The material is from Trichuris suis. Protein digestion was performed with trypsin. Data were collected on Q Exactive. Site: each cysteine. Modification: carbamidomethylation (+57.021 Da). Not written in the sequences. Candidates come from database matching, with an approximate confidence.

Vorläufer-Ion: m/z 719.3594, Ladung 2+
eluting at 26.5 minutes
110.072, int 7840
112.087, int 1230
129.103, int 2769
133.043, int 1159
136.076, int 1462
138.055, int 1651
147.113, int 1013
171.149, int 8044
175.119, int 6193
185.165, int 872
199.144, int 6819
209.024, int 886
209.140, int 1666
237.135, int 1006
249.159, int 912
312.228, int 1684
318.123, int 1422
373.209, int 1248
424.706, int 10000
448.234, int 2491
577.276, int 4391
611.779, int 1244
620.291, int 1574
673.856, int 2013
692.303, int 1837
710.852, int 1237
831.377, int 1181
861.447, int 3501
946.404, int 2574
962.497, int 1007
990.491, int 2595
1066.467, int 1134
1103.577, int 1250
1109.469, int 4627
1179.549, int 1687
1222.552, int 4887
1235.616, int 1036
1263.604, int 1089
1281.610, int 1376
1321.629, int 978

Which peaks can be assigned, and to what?
112.087 -> R-NH3 immonium; 133.043 -> C(cam) immonium; 136.076 -> Y immonium; 171.149 -> a2; 175.119 -> y1; 199.144 -> b2; 312.228 -> b3; 318.123 -> y2-NH3; 424.706 -> y6^2; 448.234 -> y3; 577.276 -> y4; 611.779 -> y9-NH3^2; 620.291 -> y9^2; 692.303 -> y5; 710.852 -> parent-NH3^2; 831.377 -> y6-NH3; 861.447 -> b7; 946.404 -> y7-NH3; 962.497 -> a8; 990.491 -> b8; 1103.577 -> b9; 1109.469 -> y8-NH3; 1222.552 -> y9-NH3; 1235.616 -> a10; 1263.604 -> b10; 1321.629 -> y10-NH3

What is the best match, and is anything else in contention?
VVLYDRDELCR
Posterior probability: 0.99